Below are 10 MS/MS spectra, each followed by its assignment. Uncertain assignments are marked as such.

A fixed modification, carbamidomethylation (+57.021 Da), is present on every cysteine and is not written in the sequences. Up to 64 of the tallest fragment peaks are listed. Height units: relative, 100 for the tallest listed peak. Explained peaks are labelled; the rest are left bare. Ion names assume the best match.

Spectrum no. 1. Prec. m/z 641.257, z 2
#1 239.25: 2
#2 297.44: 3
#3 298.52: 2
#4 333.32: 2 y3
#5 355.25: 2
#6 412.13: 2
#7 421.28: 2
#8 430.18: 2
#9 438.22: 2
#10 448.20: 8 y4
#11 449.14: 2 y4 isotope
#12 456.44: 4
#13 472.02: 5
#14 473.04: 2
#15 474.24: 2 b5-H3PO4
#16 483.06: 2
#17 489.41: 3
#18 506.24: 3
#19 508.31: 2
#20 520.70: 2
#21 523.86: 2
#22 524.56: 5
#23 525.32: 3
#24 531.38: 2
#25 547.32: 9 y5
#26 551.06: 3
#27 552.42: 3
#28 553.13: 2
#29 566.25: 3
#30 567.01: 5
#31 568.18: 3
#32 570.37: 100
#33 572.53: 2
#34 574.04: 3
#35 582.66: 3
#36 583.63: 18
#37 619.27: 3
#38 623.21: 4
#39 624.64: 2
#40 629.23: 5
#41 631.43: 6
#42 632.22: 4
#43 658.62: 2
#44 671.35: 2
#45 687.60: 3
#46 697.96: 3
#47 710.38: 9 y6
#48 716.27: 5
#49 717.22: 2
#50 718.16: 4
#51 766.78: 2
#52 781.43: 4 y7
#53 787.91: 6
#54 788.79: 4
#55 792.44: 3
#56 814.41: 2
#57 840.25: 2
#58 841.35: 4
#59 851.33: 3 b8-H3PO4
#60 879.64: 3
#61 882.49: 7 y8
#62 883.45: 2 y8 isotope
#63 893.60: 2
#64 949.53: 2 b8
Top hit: T(+79.97)SMTAYVDEGK
Posterior probability: 0.50
Other possibilities: TS(+79.97)MTAYVDEGK (0.40)
Same sequence; the site is what is uncertain.
Neutral mass: 1280.499 Da

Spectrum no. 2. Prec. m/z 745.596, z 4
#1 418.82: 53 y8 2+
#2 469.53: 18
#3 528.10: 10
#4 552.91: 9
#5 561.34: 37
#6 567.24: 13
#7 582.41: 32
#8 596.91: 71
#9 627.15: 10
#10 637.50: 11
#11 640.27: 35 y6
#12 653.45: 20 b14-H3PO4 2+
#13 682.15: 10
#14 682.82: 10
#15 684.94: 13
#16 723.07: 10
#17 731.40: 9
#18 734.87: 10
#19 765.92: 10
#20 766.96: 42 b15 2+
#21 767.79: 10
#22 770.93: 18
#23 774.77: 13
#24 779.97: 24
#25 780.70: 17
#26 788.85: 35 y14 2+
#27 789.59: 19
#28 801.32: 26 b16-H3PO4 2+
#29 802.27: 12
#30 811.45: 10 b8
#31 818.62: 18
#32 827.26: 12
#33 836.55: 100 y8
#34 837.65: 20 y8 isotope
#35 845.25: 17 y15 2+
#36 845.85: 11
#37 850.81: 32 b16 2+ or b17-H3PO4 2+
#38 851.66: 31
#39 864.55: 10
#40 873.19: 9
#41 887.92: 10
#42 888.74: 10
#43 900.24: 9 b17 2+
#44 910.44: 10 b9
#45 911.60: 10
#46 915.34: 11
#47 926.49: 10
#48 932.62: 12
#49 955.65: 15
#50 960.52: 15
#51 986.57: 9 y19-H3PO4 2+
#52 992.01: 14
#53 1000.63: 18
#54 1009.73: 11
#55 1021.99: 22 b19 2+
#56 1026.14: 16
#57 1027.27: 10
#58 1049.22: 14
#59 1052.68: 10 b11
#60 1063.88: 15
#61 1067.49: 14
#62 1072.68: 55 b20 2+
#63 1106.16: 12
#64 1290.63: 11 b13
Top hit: LALAQANEVAAS(+79.97)ALES(+79.97)VDETPVSATYAK
Posterior probability: 0.75
Other possibilities: LALAQANEVAAS(+79.97)ALESVDET(+79.97)PVSATYAK (0.10)
Same sequence; the site is what is uncertain.
Neutral mass: 2978.355 Da

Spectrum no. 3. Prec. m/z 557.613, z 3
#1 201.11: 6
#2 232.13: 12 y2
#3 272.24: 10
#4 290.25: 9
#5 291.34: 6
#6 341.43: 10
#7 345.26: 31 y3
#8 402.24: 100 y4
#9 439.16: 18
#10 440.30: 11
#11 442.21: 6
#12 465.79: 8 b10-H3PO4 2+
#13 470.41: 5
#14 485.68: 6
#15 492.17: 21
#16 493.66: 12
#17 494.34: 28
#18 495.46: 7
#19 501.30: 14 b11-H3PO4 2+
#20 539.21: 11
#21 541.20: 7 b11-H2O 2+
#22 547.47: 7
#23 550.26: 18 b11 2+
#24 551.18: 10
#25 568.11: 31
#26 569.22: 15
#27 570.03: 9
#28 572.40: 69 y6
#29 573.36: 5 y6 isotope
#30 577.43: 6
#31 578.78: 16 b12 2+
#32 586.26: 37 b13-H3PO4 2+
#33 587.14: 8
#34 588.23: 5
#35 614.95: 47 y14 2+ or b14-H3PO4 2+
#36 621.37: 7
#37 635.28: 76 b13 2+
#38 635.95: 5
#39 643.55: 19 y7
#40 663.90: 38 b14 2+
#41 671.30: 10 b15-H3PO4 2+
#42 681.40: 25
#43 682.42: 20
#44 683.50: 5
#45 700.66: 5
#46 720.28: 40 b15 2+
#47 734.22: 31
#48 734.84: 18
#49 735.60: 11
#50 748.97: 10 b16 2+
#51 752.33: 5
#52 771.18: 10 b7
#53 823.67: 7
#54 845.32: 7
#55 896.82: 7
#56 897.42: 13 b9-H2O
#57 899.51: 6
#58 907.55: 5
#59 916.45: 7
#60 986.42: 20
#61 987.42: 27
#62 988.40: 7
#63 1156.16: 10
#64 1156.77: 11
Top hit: FS(+79.97)QVASAGSLAGLGLGR
Posterior probability: 0.50
Other possibilities: FSQVAS(+79.97)AGSLAGLGLGR (0.45)
Same sequence; the site is what is uncertain.
Neutral mass: 1669.817 Da

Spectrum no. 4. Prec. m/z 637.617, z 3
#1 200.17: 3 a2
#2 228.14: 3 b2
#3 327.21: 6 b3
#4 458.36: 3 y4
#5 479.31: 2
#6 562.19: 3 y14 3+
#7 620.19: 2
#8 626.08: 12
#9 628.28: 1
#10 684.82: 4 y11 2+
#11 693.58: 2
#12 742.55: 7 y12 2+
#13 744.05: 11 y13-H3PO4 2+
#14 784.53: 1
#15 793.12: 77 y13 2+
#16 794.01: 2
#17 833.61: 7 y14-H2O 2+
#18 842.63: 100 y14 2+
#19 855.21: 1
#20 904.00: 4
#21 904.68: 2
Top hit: NLVTDS(+79.97)EDLEEKPGER
Posterior probability: 0.90
Elemental formula: C75H124N21O35P | Cleavages seen: 5 of 15 | Neutral mass: 1909.829 Da

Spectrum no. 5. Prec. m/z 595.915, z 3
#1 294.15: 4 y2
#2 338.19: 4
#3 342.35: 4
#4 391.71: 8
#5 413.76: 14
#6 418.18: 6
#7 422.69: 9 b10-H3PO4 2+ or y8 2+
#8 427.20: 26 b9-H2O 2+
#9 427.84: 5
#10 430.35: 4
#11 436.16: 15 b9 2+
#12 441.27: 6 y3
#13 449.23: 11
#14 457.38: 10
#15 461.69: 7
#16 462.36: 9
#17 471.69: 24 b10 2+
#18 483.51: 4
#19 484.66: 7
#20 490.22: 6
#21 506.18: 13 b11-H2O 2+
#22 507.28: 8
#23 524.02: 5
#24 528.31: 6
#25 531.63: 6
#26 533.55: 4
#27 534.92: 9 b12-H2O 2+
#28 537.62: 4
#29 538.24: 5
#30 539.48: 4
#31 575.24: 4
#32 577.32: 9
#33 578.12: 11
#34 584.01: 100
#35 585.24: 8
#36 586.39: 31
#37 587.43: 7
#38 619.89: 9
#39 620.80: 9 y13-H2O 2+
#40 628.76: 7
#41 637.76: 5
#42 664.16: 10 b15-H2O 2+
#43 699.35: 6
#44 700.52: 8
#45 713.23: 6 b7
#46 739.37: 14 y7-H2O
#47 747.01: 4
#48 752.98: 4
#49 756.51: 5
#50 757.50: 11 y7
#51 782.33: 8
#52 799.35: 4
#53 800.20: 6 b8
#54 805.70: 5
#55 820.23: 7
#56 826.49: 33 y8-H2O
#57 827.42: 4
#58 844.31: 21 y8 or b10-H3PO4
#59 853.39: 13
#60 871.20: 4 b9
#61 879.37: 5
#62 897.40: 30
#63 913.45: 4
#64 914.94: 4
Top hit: TGS(+79.97)SDANSAASGTSAFFK
Posterior probability: 0.35
Other possibilities: TGSS(+79.97)DANSAASGTSAFFK (0.30); T(+79.97)GSSDANSAASGTSAFFK (0.20); TGSSDANS(+79.97)AASGTSAFFK (0.10)
Same sequence; the site is what is uncertain.
Neutral mass: 1784.723 Da

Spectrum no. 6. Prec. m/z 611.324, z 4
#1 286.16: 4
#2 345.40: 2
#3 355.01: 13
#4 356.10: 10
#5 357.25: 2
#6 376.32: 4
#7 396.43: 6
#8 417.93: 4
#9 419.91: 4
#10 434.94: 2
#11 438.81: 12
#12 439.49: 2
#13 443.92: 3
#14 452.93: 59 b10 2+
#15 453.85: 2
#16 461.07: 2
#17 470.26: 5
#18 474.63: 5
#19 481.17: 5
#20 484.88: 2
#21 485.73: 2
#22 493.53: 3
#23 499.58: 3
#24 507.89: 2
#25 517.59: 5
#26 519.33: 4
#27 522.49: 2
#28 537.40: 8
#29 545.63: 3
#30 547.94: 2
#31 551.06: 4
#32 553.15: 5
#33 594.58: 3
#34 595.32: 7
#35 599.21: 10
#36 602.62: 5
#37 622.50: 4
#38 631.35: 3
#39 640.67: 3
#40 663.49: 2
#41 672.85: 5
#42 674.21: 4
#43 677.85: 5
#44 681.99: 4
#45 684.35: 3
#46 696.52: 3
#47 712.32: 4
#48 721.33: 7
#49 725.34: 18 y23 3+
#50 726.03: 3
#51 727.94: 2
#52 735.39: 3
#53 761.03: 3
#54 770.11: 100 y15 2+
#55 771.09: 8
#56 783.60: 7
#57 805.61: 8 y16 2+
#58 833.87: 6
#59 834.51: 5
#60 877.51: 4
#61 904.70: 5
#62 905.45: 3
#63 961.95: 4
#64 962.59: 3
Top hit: RIPGPPASGAPSS(+79.97)PGLAGRPPVAPR
Posterior probability: 0.95
Elemental formula: C104H173N34O32P | Cleavages seen: 3 of 24 | Neutral mass: 2441.267 Da

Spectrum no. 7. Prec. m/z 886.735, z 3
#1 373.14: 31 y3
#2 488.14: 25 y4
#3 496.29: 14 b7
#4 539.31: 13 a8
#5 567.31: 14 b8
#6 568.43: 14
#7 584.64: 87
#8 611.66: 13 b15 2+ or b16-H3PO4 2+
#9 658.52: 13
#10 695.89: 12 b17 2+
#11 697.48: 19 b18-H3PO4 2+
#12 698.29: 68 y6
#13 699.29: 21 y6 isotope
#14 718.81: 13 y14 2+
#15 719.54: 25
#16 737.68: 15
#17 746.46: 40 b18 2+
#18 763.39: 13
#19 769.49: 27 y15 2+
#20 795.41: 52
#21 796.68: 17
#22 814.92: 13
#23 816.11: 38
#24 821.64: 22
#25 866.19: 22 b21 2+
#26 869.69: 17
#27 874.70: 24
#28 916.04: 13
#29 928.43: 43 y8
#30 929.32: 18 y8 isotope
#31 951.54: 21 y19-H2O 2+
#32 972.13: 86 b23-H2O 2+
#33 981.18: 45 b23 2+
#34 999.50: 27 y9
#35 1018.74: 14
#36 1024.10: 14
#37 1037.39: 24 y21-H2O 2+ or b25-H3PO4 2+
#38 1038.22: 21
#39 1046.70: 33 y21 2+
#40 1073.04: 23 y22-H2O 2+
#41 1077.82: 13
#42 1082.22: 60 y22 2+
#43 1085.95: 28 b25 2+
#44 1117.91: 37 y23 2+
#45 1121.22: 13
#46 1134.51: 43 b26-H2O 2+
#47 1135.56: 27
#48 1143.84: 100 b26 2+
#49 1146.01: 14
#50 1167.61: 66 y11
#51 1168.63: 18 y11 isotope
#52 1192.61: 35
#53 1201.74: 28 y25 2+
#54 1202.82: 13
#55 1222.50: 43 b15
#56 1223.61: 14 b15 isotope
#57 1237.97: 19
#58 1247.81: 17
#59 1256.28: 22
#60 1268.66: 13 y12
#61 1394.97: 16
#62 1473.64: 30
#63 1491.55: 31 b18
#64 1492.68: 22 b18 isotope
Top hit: GGAAPAAAGDAS(+79.97)GSTPATPAATEPLDPEK
Posterior probability: 0.80
Other possibilities: GGAAPAAAGDASGS(+79.97)TPATPAATEPLDPEK (0.10); GGAAPAAAGDASGST(+79.97)PATPAATEPLDPEK (0.05)
Same sequence; the site is what is uncertain.
Neutral mass: 2657.183 Da

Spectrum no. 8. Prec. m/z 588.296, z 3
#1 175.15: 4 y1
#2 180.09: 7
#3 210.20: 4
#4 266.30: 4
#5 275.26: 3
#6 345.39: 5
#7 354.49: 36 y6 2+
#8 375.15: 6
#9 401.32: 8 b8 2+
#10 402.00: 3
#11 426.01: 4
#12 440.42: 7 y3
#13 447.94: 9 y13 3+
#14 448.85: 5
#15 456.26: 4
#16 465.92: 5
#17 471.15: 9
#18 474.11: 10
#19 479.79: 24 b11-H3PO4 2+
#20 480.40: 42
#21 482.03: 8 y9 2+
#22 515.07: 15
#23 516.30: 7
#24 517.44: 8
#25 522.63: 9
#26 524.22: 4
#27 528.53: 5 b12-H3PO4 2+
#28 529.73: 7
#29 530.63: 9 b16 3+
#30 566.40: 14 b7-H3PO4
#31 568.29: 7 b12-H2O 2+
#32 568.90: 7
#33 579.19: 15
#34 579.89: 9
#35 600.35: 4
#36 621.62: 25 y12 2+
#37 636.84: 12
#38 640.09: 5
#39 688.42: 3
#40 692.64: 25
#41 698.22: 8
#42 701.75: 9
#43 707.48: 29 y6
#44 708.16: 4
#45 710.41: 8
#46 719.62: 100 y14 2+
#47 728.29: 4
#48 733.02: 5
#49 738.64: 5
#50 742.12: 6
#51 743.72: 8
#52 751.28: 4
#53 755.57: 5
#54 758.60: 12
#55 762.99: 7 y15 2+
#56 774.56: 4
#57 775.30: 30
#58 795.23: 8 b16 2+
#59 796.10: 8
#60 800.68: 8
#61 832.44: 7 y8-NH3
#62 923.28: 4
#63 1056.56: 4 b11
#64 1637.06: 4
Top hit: AS(+79.97)SPVAAHLAAPAVQHR
Posterior probability: 0.60
Other possibilities: ASS(+79.97)PVAAHLAAPAVQHR (0.35)
Same sequence; the site is what is uncertain.
Neutral mass: 1761.866 Da

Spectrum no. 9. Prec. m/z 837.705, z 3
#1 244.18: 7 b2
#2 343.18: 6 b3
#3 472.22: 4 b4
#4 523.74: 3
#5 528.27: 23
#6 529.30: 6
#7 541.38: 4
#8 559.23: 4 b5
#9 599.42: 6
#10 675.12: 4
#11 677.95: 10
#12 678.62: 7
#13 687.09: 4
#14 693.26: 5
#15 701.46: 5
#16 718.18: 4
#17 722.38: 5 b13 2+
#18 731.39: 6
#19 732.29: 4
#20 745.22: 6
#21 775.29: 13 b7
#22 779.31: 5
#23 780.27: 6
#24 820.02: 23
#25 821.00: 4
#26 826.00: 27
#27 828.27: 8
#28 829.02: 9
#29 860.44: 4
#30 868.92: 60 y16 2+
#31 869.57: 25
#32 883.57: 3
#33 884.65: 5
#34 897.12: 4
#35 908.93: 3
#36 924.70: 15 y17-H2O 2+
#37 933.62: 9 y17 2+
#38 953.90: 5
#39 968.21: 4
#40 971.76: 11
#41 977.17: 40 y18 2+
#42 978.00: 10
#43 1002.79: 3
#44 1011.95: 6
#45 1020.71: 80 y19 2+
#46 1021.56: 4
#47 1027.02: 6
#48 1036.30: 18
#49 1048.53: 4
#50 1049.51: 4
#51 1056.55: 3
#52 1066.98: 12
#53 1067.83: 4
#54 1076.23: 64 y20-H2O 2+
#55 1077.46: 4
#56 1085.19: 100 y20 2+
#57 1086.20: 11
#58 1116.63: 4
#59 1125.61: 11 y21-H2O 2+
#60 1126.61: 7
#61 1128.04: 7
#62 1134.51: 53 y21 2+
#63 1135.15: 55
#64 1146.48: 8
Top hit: DQVESSEPAGTVY(+79.97)LSDGEGHVVR
Posterior probability: 0.35
Other possibilities: DQVESSEPAGTVYLS(+79.97)DGEGHVVR (0.25); DQVESS(+79.97)EPAGTVYLSDGEGHVVR (0.15); DQVESSEPAGT(+79.97)VYLSDGEGHVVR (0.15)
Same sequence; the site is what is uncertain.
Neutral mass: 2510.093 Da

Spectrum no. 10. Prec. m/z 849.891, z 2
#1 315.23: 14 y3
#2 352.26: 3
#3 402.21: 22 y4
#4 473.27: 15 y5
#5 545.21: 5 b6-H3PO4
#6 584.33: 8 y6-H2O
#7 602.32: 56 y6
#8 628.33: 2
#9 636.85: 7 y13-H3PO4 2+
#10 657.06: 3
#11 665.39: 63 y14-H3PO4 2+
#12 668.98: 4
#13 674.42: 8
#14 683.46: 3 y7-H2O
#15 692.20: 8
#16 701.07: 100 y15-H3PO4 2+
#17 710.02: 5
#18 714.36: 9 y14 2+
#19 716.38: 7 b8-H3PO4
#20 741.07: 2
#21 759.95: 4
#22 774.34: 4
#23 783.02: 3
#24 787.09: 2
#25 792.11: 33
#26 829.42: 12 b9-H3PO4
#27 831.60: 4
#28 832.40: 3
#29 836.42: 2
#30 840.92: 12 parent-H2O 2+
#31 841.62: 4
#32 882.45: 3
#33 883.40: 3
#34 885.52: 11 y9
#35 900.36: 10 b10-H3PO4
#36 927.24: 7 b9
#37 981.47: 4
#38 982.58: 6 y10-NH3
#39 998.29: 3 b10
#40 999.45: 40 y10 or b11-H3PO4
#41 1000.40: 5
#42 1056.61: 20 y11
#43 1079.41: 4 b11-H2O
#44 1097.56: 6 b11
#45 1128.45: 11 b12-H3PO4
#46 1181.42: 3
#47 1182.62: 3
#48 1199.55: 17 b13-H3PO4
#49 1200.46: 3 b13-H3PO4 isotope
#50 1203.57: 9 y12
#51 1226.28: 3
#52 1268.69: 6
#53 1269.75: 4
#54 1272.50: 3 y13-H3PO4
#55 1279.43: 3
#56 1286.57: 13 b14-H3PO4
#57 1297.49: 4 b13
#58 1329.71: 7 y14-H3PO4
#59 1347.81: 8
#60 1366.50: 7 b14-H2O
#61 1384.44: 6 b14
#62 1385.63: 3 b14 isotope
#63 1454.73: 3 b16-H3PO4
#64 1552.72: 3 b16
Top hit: SLAGS(+79.97)M(+15.99)GNLAVEASPAK
Posterior probability: 0.70
Other possibilities: S(+79.97)LAGSM(+15.99)GNLAVEASPAK (0.25)
Same sequence; the site is what is uncertain.
Neutral mass: 1697.767 Da

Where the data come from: Proteins were digested with trypsin. The spectra were recorded on LTQ Orbitrap. Expect fragment mass errors of up to 0.5 m/z.